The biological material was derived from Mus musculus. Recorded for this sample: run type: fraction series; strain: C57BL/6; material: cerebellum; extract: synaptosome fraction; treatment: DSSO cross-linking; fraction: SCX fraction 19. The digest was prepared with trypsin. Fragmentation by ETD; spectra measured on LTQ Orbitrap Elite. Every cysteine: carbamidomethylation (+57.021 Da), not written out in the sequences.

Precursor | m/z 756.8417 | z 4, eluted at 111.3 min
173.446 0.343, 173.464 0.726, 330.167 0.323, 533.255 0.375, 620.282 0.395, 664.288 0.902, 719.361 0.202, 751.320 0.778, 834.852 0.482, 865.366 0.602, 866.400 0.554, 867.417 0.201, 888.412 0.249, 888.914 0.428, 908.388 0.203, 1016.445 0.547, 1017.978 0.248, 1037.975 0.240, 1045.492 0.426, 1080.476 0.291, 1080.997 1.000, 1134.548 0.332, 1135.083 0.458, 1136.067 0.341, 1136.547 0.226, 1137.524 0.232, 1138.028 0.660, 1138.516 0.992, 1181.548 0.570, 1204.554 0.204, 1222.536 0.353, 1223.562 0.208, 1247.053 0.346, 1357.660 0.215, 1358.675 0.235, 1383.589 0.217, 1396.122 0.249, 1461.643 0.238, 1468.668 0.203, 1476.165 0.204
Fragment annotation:
* 533.255 = z4
* 620.282 = z5
* 719.361 = z6
* 1357.660 = z11
* 1080.997 = z19 2+
* 1138.028 = z20 2+
* 1181.548 = z21 2+
* 664.288 = c5
* 751.320 = c6
* 865.366 = c7
* 1137.524 = c10
* 834.852 = c15 2+
* 1016.445 = c18 2+
* 1080.476 = c19 2+
* 1247.053 = c22 2+
* 1383.589 = c24 2+
* 1358.675 = z11+H
Peptide call: SMQYHSNSGKEEGSELYSQFVSLCEK (confidence 90%)
Mass error: +3.3 ppm; Share of listed intensity explained: 50%; Backbone bonds with an ion: 11 of 25; Taxon: Mus musculus; Measured neutral mass: 3023.338 Da; Order taken from the database: S1-H5, S8-K10, E11-E15, L16-S18, L23-C24, E25-K26